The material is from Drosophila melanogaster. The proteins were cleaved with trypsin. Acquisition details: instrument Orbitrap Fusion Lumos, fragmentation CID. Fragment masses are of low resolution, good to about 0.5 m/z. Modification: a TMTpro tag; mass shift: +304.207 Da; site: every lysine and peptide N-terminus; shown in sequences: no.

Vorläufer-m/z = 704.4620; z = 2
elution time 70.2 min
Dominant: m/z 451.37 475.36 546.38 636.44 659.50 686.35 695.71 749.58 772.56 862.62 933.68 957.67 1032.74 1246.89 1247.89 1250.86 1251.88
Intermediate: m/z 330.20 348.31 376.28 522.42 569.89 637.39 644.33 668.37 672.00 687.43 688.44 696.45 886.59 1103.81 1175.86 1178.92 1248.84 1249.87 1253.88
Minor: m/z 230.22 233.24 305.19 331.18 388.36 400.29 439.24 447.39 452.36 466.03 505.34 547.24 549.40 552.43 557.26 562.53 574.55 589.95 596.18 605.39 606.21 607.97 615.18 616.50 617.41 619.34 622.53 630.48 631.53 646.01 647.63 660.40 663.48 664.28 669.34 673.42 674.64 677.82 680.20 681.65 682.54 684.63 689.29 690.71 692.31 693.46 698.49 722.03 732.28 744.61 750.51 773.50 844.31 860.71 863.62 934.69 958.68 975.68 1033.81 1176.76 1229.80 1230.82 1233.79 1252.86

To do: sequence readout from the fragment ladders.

The precursor ion at m/z 704.4620 carries charge 2+, so its neutral mass is 1406.909 Da.

y ions, from the C-terminus, starting at water plus a proton (19.018):
y1 451.37: +432.35 = K(+304.21)
y2 522.42: +71.05 = A
y3 636.44: +114.02 = N
y4 749.58: +113.14 = L/I
y5 862.62: +113.04 = L/I
y6 933.68: +71.06 = A
y7 1032.74: +99.06 = V
Taking the last y ion from MH+ leaves 375.18 = A with the terminal +304.21

b ions, from the N-terminus, starting at a proton (1.007):
b1 376.28: +375.27 = A with the terminal +304.21
b2 475.36: +99.08 = V
b3 546.38: +71.02 = A
b4 659.50: +113.12 = L/I
b5 772.56: +113.06 = L/I
b6 886.59: +114.03 = N
b7 957.67: +71.08 = A
Between the last b ion and the whole peptide (MH+ - H2O): 432.24 = K(+304.21)

We match the spectrum to AVALLNAK, calculated mass 1406.911 Da. The masses do not tell L from I, so that choice is not read from the ladders.

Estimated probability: 99%
Annotation: {"695.71": "precursor-H2O++", "636.44": "y3", "659.50": "b4", "933.68": "y6", "1032.74": "y7", "475.36": "b2", "772.56": "b5", "749.58": "y4", "451.37": "y1", "546.38": "b3", "862.62": "y5", "957.67": "b7", "376.28": "b1", "886.59": "b6", "522.42": "y2", "348.31": "a1", "637.39": "y3 13C", "660.40": "b4 13C", "447.39": "a2", "631.53": "a4", "863.62": "y5 13C", "547.24": "b3 13C", "934.69": "y6 13C", "750.51": "y4 13C", "773.50": "b5 13C", "452.36": "y1 13C", "958.68": "b7 13C", "1033.81": "y7 13C", "744.61": "a5", "505.34": "y2-NH3"}